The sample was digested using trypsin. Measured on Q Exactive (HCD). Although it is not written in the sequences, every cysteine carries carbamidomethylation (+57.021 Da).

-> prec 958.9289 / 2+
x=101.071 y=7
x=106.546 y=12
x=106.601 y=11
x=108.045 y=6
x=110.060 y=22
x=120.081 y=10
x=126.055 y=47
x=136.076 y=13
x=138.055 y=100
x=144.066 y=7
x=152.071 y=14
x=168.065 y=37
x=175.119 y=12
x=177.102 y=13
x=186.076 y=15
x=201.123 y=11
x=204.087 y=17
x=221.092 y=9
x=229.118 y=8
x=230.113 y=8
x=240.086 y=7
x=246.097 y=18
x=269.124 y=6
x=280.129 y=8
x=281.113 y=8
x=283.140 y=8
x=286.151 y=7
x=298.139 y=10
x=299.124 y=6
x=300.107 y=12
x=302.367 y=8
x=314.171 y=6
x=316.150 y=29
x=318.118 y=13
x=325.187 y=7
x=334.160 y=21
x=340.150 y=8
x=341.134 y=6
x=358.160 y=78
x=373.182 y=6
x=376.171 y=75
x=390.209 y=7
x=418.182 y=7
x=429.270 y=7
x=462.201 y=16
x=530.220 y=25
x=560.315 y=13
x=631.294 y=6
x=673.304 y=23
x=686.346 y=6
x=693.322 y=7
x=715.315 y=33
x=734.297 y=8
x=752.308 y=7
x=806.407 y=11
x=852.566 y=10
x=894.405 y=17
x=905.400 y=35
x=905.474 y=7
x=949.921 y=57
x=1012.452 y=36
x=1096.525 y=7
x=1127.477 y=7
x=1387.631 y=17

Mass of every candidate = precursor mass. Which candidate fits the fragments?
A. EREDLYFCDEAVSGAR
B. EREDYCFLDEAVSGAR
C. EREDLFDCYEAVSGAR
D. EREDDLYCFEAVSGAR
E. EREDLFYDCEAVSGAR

EREDLFDCYEAVSGAR, candidate C.

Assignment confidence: 99%
Assignments:
120.081: Imm-F
136.076: Imm-Y
175.119: y1
269.124: b2-17
286.151: b2
340.150: int. EDL-18
358.160: int. EDL
373.182: y4-17
390.209: y4
530.220: b4
560.315: y6
894.405: y15^2+
905.400: b7
949.921: parent-18^2+
1012.452: y9
1127.477: y10
1387.631: y12